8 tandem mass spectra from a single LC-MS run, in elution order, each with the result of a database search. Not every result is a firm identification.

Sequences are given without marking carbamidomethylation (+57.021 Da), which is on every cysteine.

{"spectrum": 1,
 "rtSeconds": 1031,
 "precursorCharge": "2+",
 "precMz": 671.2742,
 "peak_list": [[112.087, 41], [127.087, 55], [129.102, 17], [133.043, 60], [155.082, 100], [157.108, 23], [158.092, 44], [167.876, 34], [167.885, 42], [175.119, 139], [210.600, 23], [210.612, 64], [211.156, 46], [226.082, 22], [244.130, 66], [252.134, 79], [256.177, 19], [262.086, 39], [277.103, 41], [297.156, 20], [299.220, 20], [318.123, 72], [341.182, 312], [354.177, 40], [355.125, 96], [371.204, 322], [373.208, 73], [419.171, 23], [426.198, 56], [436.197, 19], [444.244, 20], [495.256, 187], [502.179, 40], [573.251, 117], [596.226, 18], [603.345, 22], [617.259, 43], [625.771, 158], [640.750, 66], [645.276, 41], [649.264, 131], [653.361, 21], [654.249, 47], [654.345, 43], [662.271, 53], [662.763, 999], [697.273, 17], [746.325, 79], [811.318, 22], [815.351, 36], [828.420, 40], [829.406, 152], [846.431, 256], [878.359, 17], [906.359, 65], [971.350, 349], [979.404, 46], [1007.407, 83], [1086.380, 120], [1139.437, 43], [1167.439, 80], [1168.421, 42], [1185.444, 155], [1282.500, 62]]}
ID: RVDCNTCTCR
Est. probability: 90%
Other contenders: none in contention
Observed mass: 1340.534 Da
Fragment annotation: 112.087 [imm(R-NH3)], 133.043 [imm(C(cam))], 157.108 [y1-H2O+], 158.092 [y1-NH3+], 175.119 [y1+], 256.177 [b2+], 262.086 [internal TC], 318.123 [y2-NH3+], 354.177 [b3-NH3+], 371.204 [b3+], 419.171 [y3-NH3+], 436.197 [y3+], 596.226 [y4+], 645.276 [b5+], 662.271 [p-H2O++], 662.763 [p-NH3++], 697.273 [y5+], 746.325 [b6+], 811.318 [y6+], 878.359 [a7+], 906.359 [b7+], 971.350 [y7+], 979.404 [a8+], 1007.407 [b8+], 1086.380 [y8+], 1139.437 [a9+], 1167.439 [b9+], 1168.421 [y9-NH3+], 1185.444 [y9+]

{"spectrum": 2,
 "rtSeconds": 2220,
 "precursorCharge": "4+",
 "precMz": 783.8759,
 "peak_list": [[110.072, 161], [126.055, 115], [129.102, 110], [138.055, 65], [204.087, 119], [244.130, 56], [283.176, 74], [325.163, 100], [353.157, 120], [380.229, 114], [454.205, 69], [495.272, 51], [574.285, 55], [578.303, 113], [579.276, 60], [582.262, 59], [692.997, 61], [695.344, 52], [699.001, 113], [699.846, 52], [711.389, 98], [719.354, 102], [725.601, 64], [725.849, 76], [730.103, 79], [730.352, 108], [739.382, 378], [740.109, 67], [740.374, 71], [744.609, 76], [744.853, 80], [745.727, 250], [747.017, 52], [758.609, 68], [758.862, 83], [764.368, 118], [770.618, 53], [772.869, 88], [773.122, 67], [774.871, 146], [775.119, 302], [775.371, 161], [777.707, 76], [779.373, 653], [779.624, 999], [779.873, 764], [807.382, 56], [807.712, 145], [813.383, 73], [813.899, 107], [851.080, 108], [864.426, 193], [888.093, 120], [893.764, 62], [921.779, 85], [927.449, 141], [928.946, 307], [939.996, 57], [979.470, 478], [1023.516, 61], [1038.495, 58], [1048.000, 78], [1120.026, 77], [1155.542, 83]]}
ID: TGGHTQIQAGSHTETVEQDRSQTVSHGGAR
Est. probability: 90%
Other contenders: none in contention
Observed mass: 3131.474 Da
Fragment annotation: 110.072 [imm(H)], 325.163 [a4+], 353.157 [b4+], 454.205 [b5+], 578.303 [y11++], 579.276 [b12-H2O++], 582.262 [b6+], 695.344 [b7+], 699.001 [y19+++], 699.846 [y13++], 730.103 [y27++++], 730.352 [y27++++ M+1], 747.017 [y21+++], 758.609 [y29++++], 758.862 [y29++++ M+1], 764.368 [y14++], 779.373 [p-H2O++++], 779.624 [p-NH3++++], 779.873 [p-NH3++++ M+1], 813.383 [y23+++], 813.899 [y15++], 851.080 [y24+++], 864.426 [y16++], 893.764 [y25+++], 927.449 [y26+++], 928.946 [y17++], 979.470 [y18++], 1038.495 [b11+], 1048.000 [y19++], 1120.026 [y21++], 1155.542 [y22++]

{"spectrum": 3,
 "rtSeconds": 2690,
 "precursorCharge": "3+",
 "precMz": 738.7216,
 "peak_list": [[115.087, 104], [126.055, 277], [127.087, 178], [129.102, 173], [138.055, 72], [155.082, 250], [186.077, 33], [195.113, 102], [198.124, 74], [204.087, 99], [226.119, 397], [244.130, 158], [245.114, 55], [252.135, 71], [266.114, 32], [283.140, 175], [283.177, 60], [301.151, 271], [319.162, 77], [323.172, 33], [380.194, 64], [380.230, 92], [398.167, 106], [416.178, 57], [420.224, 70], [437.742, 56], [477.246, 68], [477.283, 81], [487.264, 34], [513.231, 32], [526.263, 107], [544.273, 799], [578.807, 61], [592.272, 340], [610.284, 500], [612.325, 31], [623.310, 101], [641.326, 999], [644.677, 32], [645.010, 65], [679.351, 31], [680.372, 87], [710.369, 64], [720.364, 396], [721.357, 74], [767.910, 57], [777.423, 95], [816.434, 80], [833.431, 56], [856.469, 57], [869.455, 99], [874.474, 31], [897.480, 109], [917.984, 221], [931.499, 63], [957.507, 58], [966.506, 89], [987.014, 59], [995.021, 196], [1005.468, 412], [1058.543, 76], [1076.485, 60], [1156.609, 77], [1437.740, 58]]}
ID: PQGPPPQGGNKPQGPPPPGKPQG
Est. probability: 90%
Other contenders: none in contention
Observed mass: 2213.143 Da
Fragment annotation: 198.124 [a2+], 226.119 [b2+], 252.135 [internal GPP], 266.114 [b3-NH3+], 283.140 [b3+], 283.177 [internal PGK], 301.151 [y3+], 323.172 [internal PPQ], 380.194 [b4+], 380.230 [internal PPGK], 420.224 [internal PPPQ], 437.742 [y9++], 477.246 [b5+], 477.283 [internal PPPGK], 578.807 [y12++], 644.677 [y20+++], 645.010 [y20+++ M+1], 680.372 [y7+], 710.369 [b15-H2O++], 777.423 [y8+], 869.455 [y18++], 874.474 [y9+], 917.984 [y19++], 931.499 [y10+], 957.507 [b20++], 966.506 [y20++], 995.021 [y21++], 1058.543 [b11+], 1156.609 [y12+], 1437.740 [b15+]

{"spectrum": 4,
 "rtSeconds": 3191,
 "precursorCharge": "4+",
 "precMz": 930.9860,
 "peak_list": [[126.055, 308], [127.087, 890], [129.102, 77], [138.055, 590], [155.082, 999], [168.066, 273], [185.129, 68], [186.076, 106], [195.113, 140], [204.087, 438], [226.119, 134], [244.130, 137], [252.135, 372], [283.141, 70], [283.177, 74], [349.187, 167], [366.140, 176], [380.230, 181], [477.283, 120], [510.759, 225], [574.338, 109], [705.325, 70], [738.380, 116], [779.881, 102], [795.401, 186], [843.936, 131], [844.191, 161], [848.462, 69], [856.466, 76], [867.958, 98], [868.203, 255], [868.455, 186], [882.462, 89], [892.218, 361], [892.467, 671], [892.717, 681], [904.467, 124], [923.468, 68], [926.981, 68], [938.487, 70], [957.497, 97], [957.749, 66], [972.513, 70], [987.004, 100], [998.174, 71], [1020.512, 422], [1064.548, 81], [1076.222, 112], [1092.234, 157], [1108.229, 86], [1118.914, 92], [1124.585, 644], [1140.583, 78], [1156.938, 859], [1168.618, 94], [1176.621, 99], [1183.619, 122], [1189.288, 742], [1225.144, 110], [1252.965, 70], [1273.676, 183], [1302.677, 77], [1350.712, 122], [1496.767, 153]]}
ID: GPPPPPGKPQGPPQQGGNRPQGPPPPGKPQGPPPQGDK via the M+1 peak
Est. probability: 80%
Other contenders: something unlisted [20%]
Observed mass: 3719.915 Da (M+1 peak)
Fragment annotation: 127.087 [a2+], 129.102 [y1-H2O+], 155.082 [b2+], 195.113 [internal PP], 226.119 [internal PQ], 244.130 [y2-H2O+], 252.135 [b3+], 283.141 [internal PQG], 283.177 [internal PGK], 349.187 [b4+], 380.230 [internal PPGK], 477.283 [internal PPPGK], 510.759 [y10++], 574.338 [internal PPPPGK], 738.380 [y7+], 795.401 [y8+], 867.958 [y35++++], 868.203 [y35++++ M+1], 868.455 [y35++++ M+2], 892.218 [y36++++], 892.467 [y36++++ M+1], 892.717 [y36++++ M+2], 938.487 [y19++], 998.174 [y30+++], 1020.512 [y10+], 1064.548 [y21-H2O++], 1092.234 [y33+++], 1124.585 [y34+++], 1156.938 [y35+++], 1189.288 [y36+++], 1302.677 [y13+], 1350.712 [b28++]

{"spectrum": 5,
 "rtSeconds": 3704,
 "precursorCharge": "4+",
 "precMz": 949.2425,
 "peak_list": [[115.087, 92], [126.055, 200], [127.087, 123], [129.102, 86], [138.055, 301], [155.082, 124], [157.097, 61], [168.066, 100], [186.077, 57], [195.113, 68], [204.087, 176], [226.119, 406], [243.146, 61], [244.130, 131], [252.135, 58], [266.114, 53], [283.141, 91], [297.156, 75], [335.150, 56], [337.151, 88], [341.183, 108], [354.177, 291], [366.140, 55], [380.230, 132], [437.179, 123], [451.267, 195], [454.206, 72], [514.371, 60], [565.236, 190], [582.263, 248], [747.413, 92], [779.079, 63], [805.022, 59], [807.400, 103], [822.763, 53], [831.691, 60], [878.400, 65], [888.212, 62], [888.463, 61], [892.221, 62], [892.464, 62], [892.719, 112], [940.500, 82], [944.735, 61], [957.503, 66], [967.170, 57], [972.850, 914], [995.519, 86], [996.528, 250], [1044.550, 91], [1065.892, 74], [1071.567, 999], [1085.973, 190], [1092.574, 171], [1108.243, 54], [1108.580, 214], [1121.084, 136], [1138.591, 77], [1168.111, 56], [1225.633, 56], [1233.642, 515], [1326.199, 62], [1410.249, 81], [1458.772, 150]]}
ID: GGNPQQPQAPPAGKPQGPPPPPQGGRPPRPAQGQQPPQ
Est. probability: 90%
Other contenders: none in contention
Observed mass: 3792.941 Da
Fragment annotation: 127.087 [internal GP-CO], 155.082 [internal GP], 195.113 [internal PP], 226.119 [y2-H2O+], 244.130 [y2+], 252.135 [internal GPP], 283.141 [internal PQG], 297.156 [internal PQA], 341.183 [y3+], 354.177 [internal PQQ], 437.179 [b5-NH3+], 451.267 [internal PPAGK], 454.206 [b5+], 565.236 [b6-NH3+], 582.263 [b6+], 822.763 [y24+++], 892.221 [y35++++], 892.464 [y35++++ M+1], 892.719 [y35++++ M+2], 940.500 [y28+++], 944.735 [p-H2O++++], 972.850 [y29+++], 995.519 [y19++], 996.528 [y30+++], 1071.567 [y32+++], 1092.574 [y21++], 1121.084 [y22++], 1233.642 [y24++], 1326.199 [y26++], 1410.249 [y28++], 1458.772 [y29++]

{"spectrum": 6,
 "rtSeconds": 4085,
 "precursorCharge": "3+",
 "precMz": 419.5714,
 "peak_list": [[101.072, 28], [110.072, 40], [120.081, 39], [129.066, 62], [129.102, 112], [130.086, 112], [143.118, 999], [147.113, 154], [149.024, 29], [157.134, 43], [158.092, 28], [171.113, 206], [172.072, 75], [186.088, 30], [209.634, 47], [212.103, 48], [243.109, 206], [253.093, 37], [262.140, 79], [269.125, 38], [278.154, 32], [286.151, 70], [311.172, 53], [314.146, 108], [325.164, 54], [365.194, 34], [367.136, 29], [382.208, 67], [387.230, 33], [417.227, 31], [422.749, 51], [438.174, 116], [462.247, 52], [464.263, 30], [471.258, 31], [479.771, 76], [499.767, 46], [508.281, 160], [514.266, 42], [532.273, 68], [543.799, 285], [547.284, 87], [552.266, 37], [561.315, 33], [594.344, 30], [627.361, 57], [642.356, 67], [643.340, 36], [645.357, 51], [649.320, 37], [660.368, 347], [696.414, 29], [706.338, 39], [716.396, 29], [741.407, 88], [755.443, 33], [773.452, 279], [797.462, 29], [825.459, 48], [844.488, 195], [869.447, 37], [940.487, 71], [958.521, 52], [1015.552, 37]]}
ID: GLAGNAILREDK
Est. probability: 99%
Other contenders: none in contention
Observed mass: 1255.692 Da
Fragment annotation: 101.072 [internal AG-CO], 129.066 [internal AG], 129.102 [y1-H2O+], 130.086 [y1-NH3+], 143.118 [a2+], 147.113 [y1+], 158.092 [internal NA-CO], 171.113 [b2+], 172.072 [internal GN], 186.088 [internal NA], 243.109 [internal AGN], 262.140 [y2+], 286.151 [internal RE], 314.146 [internal AGNA], 387.230 [y6++], 422.749 [y7++], 471.258 [y8-NH3++], 479.771 [y8++], 499.767 [y9-NH3++], 508.281 [y9++], 514.266 [internal LRED], 543.799 [y10++], 547.284 [y4+], 642.356 [y5-H2O+], 643.340 [y5-NH3+], 660.368 [y5+], 755.443 [y6-H2O+], 773.452 [y6+], 844.488 [y7+], 1015.552 [y9+]

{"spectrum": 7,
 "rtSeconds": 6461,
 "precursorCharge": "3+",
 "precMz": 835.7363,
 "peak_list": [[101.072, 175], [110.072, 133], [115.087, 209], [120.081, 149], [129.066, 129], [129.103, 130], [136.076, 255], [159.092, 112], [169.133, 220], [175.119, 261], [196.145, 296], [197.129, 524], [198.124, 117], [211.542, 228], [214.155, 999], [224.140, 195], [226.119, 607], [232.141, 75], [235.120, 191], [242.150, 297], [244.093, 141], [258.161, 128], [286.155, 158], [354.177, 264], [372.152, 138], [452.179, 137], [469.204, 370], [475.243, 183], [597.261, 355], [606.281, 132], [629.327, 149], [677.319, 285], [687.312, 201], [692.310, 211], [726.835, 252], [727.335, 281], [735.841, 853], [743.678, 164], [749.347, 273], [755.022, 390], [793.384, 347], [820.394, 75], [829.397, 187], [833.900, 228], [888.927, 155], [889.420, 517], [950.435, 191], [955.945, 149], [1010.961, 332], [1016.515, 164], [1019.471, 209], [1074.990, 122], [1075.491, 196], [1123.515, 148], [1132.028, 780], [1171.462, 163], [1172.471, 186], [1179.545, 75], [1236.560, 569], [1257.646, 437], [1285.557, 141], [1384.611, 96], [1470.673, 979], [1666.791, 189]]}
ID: QLPQQDQPVPHGTQCLAMGWGR via the M+1 peak
Est. probability: 90%
Other contenders: none in contention
Observed mass: 2504.187 Da (M+1 peak)
Fragment annotation: 101.072 [a1+], 110.072 [imm(H)], 159.092 [imm(W)], 169.133 [internal PV-CO], 175.119 [y1+], 197.129 [internal PV], 198.124 [internal PQ-CO], 214.155 [a2+], 224.140 [b2-H2O+], 226.119 [internal PQ], 232.141 [y2+], 235.120 [internal PH], 242.150 [b2+], 244.093 [internal QD], 354.177 [internal PQQ], 372.152 [internal QQD], 469.204 [internal PQQD], 475.243 [y4+], 597.261 [internal PQQDQ], 606.281 [y5+], 677.319 [y6+], 687.312 [y12++], 726.835 [y13-H2O++], 727.335 [y13-H2O++ M+1], 735.841 [y13++], 755.022 [y20+++], 820.394 [b7-H2O+], 829.397 [p-H2O+++], 833.900 [y15++], 888.927 [y16-H2O++], 889.420 [y16-NH3++], 950.435 [y8+], 1010.961 [y18-NH3++], 1016.515 [b9-H2O+], 1019.471 [y18++], 1074.990 [y19-NH3++], 1075.491 [y19-NH3++ M+1], 1123.515 [y20-NH3++], 1132.028 [y20++], 1179.545 [y10+], 1236.560 [y11+], 1470.673 [y13+], 1666.791 [y15+]

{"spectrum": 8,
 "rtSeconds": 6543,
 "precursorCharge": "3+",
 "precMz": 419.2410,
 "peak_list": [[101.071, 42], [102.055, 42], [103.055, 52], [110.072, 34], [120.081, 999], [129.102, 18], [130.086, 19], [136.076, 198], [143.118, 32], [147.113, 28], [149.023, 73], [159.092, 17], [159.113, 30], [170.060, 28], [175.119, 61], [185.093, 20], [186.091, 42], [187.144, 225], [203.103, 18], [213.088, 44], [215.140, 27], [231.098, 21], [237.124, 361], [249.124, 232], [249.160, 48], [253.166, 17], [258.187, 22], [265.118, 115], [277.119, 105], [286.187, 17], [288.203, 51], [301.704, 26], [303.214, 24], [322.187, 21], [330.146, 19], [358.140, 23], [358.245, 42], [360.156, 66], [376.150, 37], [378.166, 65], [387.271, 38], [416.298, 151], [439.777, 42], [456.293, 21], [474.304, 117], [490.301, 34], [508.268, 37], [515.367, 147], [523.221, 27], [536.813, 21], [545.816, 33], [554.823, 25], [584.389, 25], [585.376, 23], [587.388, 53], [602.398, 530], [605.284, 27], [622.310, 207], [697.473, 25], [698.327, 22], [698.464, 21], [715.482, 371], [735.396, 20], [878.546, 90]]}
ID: FETYLSVLRK
Est. probability: 99%
Other contenders: none in contention
Observed mass: 1254.701 Da
Fragment annotation: 102.055 [imm(E)], 120.081 [imm(F)], 129.102 [y1-H2O+], 130.086 [y1-NH3+], 136.076 [imm(Y)], 147.113 [y1+], 203.103 [internal ET-CO], 213.088 [internal ET-H2O], 231.098 [internal ET], 237.124 [internal TY-CO], 249.124 [a2+], 258.187 [y4++], 265.118 [internal TY], 277.119 [b2+], 286.187 [y2-NH3+], 301.704 [y5++], 303.214 [y2+], 358.245 [y6++], 360.156 [b3-H2O+], 378.166 [b3+], 416.298 [y3+], 439.777 [y7++], 456.293 [internal SVLR], 490.301 [y8++], 515.367 [y4+], 523.221 [b4-H2O+], 545.816 [y9-H2O++], 554.823 [y9++], 584.389 [y5-H2O+], 585.376 [y5-NH3+], 602.398 [y5+], 697.473 [y6-H2O+], 698.464 [y6-NH3+], 715.482 [y6+], 878.546 [y7+]

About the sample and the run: Origin (species): Homo sapiens. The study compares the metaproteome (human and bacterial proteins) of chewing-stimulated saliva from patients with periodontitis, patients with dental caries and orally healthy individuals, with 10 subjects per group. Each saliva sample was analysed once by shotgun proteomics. Sample conditions: material: stimulated saliva; extract: LysC and trypsin digest; method: nano-LC C18 reversed phase, Q Exactive HF, top12 DDA HCD. Spectra were acquired by HCD fragmentation.